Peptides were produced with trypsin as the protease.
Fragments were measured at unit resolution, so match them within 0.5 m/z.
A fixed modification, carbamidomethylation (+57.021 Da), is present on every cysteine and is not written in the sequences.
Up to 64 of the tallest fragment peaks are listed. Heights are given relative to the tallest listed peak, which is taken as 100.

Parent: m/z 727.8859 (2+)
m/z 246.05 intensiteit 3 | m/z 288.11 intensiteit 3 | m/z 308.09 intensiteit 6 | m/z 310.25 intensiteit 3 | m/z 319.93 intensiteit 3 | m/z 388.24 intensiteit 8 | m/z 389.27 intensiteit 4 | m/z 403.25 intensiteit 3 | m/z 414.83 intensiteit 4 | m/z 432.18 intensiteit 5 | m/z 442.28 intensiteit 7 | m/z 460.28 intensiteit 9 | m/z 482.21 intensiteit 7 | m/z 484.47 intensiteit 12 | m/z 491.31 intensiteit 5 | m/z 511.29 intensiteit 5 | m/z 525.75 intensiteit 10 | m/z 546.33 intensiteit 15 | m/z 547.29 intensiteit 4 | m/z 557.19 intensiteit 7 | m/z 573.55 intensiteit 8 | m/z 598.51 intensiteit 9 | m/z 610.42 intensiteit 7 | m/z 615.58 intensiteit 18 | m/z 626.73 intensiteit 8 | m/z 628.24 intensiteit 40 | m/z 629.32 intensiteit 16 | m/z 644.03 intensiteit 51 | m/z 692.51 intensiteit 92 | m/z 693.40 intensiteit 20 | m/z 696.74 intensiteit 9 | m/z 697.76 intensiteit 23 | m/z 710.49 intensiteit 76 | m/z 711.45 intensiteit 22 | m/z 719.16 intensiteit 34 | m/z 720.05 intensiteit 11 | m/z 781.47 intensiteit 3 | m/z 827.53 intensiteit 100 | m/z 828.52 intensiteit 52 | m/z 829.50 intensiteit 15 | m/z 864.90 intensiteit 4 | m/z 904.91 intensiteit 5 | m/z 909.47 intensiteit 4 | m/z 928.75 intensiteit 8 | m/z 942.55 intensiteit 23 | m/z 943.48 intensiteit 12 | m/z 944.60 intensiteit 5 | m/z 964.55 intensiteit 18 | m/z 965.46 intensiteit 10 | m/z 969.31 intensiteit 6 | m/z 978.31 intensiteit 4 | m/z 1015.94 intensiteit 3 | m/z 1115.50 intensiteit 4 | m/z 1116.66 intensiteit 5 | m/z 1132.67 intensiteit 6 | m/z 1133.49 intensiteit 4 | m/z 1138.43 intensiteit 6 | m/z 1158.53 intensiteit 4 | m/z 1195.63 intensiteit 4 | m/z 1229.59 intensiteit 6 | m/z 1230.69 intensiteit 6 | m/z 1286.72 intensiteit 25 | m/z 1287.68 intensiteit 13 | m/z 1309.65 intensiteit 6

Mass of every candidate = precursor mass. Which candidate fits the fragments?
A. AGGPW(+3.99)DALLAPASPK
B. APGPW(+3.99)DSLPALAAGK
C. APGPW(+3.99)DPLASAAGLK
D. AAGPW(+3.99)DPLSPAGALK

C (APGPW(+3.99)DPLASAAGLK). Matched ions (b and y): 2 for A, 10 for B, 14 for C and 6 for D.

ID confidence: 90%
Fragment assignments:
| m/z | ion |
|---|---|
| 388.24 | y4 |
| 442.28 | y5-NH3 |
| 546.33 | y6 |
| 547.29 | y6 iso1 |
| 610.42 | b6-H2O |
| 615.58 | y12²⁺ |
| 628.24 | b6 |
| 629.32 | b6 iso1 |
| 644.03 | y13²⁺ |
| 692.51 | y14²⁺ |
| 719.16 | prec-H2O²⁺ |
| 827.53 | y9 |
| 828.52 | y9 iso1 |
| 909.47 | b9 |
| 942.55 | y10 |
| 943.48 | y10 iso1 |
| 1115.50 | y11-NH3 |
| 1132.67 | y11 |
| 1133.49 | y11 iso1 |
| 1138.43 | b12 |
| 1195.63 | b13 |
| 1229.59 | y12 |
| 1230.69 | y12 iso1 |
| 1286.72 | y13 |
| 1287.68 | y13 iso1 |